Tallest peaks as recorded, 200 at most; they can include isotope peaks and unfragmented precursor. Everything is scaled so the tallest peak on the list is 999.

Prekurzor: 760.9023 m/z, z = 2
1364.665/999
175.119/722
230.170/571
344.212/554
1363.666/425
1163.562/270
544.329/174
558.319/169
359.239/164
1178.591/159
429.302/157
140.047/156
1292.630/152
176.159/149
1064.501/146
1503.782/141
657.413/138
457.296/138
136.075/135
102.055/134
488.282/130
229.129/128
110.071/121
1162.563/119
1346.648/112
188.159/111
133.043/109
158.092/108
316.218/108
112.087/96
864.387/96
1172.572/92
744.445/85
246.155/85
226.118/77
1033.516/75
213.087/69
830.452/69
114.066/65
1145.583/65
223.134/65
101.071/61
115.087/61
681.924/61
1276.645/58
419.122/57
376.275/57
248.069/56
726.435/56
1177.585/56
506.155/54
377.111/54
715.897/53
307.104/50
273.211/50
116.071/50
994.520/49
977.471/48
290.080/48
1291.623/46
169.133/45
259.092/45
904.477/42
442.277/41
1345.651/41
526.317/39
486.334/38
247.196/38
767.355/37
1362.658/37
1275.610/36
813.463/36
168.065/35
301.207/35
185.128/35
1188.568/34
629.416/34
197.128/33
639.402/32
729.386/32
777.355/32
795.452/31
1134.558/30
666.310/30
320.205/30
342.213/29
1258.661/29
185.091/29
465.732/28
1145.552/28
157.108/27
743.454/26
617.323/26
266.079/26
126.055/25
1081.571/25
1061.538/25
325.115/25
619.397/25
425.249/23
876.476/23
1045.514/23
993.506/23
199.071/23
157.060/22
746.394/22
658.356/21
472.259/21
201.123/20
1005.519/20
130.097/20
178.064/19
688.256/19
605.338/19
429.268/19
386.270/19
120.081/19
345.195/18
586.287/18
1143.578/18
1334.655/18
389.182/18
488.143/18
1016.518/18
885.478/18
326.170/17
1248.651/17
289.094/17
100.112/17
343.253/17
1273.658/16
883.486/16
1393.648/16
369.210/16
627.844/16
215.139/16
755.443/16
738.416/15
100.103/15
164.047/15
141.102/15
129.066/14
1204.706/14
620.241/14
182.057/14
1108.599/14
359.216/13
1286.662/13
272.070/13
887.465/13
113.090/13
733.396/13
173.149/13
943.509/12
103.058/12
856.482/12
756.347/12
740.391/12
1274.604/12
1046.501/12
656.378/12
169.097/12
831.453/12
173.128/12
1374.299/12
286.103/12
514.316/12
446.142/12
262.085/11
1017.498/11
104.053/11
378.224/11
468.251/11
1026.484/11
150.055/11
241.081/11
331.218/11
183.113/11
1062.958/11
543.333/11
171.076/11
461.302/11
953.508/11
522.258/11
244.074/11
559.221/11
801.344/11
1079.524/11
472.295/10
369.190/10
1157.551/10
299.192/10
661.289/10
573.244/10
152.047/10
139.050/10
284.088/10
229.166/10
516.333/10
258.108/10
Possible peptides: {"[+229.1629]-NISISC[+57.0215]EEIAR": "confident, 99%"}
Elemental formula: C60[13C]4H110N17[15N]O22S; Error: +2.2 ppm; Intensity explained: 42%; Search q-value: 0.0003; Protein's organism: Nematostella vectensis; Neutral mass: 1519.790 Da; Residues whose order the peaks leave open: none
Annotated peaks: 175.119 y1+; 246.155 y2+; 359.239 y3+; 488.282 y4+; 617.323 y5+; 777.355 y6+; 389.182 y6++; 864.387 y7+; 977.471 y8+; 1064.501 y9+; 1177.585 y10+; 344.212 b1+; 457.296 b2+; 544.329 b3+; 657.413 b4+; 744.445 b5+; 904.477 b6+; 1033.516 b7+; 1162.563 b8+; 157.108 y1-H2O+; 158.092 y1-NH3+; 229.129 y2-NH3+; 342.213 y3-NH3+; 1046.501 y9-H2O+; 526.317 b3-H2O+; 639.402 b4-H2O+; 726.435 b5-H2O+; 316.218 a1+; 429.302 a2+; 516.333 a3+; 629.416 a4+; 876.476 a6+; 1005.519 a7+; 1134.558 a8+; 377.111 int(SC[+57.0215]E); 419.122 int(C[+57.0215]EE); 506.155 int(SC[+57.0215]EE); 102.055 imm(E); 112.087 imm(R-NH3); 133.043 imm(C(cam)); 230.170 intact tag; 103.058 imm(E) iso1; 113.090 imm(R-NH3) iso1

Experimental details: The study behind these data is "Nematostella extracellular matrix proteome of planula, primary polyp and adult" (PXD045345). The biological source of the sample is Nematostella vectensis. Experimental condition: material: decellularized mesoglea (extracellular matrix). Enzymatic digestion was performed using trypsin. Instrument: Q Exactive.